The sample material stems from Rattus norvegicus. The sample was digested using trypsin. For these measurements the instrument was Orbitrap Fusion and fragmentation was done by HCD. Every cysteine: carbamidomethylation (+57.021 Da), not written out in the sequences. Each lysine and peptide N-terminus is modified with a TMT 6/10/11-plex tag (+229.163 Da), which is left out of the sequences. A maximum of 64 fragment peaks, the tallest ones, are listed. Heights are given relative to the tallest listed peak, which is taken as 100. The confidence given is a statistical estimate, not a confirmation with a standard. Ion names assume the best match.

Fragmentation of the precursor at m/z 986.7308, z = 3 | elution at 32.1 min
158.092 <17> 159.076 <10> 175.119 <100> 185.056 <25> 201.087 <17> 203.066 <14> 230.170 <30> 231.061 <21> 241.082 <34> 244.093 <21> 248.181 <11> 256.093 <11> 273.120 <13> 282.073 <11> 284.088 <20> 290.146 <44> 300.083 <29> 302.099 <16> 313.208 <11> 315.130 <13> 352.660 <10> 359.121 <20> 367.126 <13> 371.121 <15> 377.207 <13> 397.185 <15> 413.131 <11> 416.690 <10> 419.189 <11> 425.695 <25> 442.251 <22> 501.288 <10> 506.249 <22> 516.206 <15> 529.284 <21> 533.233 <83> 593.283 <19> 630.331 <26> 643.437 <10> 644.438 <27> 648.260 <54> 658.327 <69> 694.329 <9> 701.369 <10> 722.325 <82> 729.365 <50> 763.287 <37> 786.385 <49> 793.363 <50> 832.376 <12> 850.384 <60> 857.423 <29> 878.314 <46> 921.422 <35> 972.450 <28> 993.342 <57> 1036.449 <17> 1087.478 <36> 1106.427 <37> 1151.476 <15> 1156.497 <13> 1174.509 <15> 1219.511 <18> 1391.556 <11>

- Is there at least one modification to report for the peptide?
  Yes, it bears oxidation on M1.

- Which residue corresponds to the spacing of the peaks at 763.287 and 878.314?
  Subtraction gives 115.027, which matches the residue mass of aspartate (D) (115.027).

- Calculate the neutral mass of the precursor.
  2957.171 Da, found by subtracting 1.00728 from the m/z and multiplying the difference by 3.

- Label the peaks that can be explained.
  175.12  y1
533.23  y4
722.33  b4
658.33  b4-CH4SO
850.38  b6
993.34  y8
648.26  y5
793.36  b5
729.37  b5-CH4SO
786.39  b6-CH4SO
878.31  y7
290.15  y2
1106.43  y9
763.29  y6
1087.48  b9-CH4SO
921.42  b7
230.17  cleaved tag
857.42  b7-CH4SO
972.45  b8-CH4SO
185.06  internal-DS-H2O
442.25  b2-CH4SO
506.25  b2
231.06  internal-DD
529.28  b3-CH4SO
244.09  internal-NE
359.12  internal-DNE
593.28  b3
1219.51  y10
201.09  internal-EA
1036.45  b8
158.09  y1-NH3
302.10  internal-ADD
1174.51  b10-CH4SO
1151.48  b9
516.21  y4-NH3
203.07  internal-DS
273.12  y2-NH3
377.21  b1
315.13  internal-AGAD
832.38  b6-H2O
1391.56  y12
419.19  y3
159.08  internal-SA
694.33  a4

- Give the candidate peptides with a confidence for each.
  M[Oxidation]ESEAGADDSAEEGDLLDDDDNEDR (almost certain, 99%)

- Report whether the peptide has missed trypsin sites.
  No, none.

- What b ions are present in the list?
  b1, b2, b3, b4, b5, b6, b7, b8 and b9.

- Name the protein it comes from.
  Heterogeneous nuclear ribonucleoprotein C (Hnrnpc, G3V9R8), residues 244 to 268.

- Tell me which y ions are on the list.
  y1, y2, y3, y4, y5, y6, y7, y8, y9, y10 and y12.